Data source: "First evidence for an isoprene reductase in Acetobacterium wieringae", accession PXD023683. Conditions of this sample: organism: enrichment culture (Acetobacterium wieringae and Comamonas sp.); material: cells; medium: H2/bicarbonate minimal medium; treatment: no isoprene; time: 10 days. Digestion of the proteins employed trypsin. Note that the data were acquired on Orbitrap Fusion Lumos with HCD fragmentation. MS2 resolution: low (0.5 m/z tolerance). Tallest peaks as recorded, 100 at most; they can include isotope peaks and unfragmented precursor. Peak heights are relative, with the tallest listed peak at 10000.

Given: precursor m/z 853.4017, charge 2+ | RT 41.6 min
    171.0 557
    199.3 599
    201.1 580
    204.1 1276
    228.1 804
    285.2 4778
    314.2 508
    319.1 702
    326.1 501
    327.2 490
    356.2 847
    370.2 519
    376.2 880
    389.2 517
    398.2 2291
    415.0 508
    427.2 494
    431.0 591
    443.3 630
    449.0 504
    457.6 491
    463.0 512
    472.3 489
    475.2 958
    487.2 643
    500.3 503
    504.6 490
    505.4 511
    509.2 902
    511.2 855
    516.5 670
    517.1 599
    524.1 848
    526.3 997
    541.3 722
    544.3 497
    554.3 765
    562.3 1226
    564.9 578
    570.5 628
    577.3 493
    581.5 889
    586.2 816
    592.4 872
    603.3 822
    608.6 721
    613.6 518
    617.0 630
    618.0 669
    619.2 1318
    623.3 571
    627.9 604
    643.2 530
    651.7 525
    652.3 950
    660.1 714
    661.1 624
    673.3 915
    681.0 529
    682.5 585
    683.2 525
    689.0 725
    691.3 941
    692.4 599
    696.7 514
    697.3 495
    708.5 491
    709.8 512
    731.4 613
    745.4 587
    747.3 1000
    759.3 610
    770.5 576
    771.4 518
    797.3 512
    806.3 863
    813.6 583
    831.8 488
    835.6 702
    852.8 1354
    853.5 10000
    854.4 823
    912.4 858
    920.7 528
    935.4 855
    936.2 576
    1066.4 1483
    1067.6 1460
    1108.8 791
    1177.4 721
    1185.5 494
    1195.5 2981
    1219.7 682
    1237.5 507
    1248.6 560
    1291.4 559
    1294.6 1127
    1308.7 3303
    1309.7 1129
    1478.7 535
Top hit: [+43.0058]-AIGILEMEDESGVDGK
Confidence: very likely, 85%
Mass error: +0.7 ppm
Matched intensity: 31%
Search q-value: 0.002
Measured neutral mass: 1704.789 Da
Ion assignments: 204.1 y2 | 228.1 b2 | 285.2 b3 | 319.1 y3 | 370.2 a4 | 398.2 b4 | 475.2 y5 | 511.2 b5 | 562.3 y6 | 673.3 y7-H2O | 691.3 y7 | 771.4 b7 | 806.3 y8 | 935.4 y9 | 936.2 y9 iso1 | 1066.4 y10 | 1177.4 y11-H2O | 1195.5 y11 | 1308.7 y12 | 1309.7 y12 iso1 | 1478.7 y14